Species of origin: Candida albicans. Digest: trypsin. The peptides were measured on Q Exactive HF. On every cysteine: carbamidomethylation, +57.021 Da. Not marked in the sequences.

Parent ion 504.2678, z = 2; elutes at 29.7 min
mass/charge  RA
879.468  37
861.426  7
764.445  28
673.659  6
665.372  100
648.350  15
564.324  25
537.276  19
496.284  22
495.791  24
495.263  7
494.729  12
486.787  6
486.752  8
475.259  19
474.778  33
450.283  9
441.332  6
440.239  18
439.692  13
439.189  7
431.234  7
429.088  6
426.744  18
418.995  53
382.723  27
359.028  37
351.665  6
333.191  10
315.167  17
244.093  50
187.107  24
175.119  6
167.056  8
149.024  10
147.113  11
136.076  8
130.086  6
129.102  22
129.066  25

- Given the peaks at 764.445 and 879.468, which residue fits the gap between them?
  Here the gap is 115.023, a match for aspartate (D) with its residue mass of 115.027.

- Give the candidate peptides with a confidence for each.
  GADVTNFRK [0.99]

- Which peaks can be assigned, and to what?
  - 147.113: y1
- 450.283: y3
- 564.324: y4
- 665.372: y5
- 333.191: y5^2+
- 764.445: y6
- 382.723: y6^2+
- 879.468: y7
- 440.239: y7^2+
- 129.066: b2
- 244.093: b3
- 861.426: b8
- 129.102: y1-H2O
- 130.086: y1-NH3
- 648.350: y5-NH3
- 431.234: y7-H2O^2+
- 495.263: p-H2O^2+
- 315.167: internal VTN

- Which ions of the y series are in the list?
  y1, y3, y4, y5, y6 and y7.

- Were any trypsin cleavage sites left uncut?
  1 in total, after R8.

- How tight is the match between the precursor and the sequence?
  Expected m/z 504.2671; deviation +1.4 ppm.

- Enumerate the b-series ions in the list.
  b2, b3 and b8.